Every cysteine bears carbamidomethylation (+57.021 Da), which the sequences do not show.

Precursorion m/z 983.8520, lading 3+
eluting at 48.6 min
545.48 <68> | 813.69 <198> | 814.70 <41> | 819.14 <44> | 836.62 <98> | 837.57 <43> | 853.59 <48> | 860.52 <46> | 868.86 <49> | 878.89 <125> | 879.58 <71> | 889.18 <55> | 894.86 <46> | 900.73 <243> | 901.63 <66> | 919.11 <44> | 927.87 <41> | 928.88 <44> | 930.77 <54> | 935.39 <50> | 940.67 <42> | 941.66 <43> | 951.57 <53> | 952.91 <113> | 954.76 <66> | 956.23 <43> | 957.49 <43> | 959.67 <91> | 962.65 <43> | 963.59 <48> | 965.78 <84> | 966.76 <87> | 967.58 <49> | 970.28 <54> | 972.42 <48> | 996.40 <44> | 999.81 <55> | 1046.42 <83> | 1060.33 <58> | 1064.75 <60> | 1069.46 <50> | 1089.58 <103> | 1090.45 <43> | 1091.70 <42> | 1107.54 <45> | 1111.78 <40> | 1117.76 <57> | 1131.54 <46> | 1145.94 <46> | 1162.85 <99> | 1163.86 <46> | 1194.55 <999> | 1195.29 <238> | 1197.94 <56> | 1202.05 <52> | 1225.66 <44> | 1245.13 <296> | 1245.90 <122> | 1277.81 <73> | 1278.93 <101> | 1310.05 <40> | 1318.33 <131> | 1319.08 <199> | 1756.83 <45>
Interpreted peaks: y24(2+) at 1194.55, y25(2+) at 1245.13, y9 at 900.73, y8 at 813.69, y26(2+) at 1318.33, y19(2+) at 952.91, y22(2+) at 1089.58, y11 at 1162.85, b10 at 959.67, y12 at 1277.81, b6-H2O at 545.48, y9 isotope at 901.63, b23(2+) at 1117.76, y10 at 999.81, b22(2+) at 1069.46, b19(2+) at 894.86, y11 isotope at 1163.86, y23(2+) at 1145.94, b9 at 860.52, y20(2+) at 996.40, y8 isotope at 814.70
Assignment: AGGEFTPLSVSGASLKGIDYVSPVASAQIK
Match confidence: 0.99
Molecular formula: C132H213N33O43
Calculated monoisotopic mass: 2948.5495 Da
Precursor error: -5.2 ppm
Matched intensity: 51%
Bonds covered: 14 of 29
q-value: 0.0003
Source protein: 3-phosphoshikimate 1-carboxyvinyltransferase (aroA, P20691)
Position in protein: 139-168
Species: Bacillus subtilis
Order not shown by the fragments: A1-E4, G12-I18, V24-K30

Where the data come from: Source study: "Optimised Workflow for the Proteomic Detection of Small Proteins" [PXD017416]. The sample derives from Bacillus subtilis subsp. subtilis str. 168. Conditions of this sample: strain: 168 trp+; material: cells (intracellular proteins); extract: Arg-C digest; method: LTQ Orbitrap Elite, CID. MS/MS fragmentation: CID. Low-resolution MS/MS; allow 0.5 m/z on fragment masses.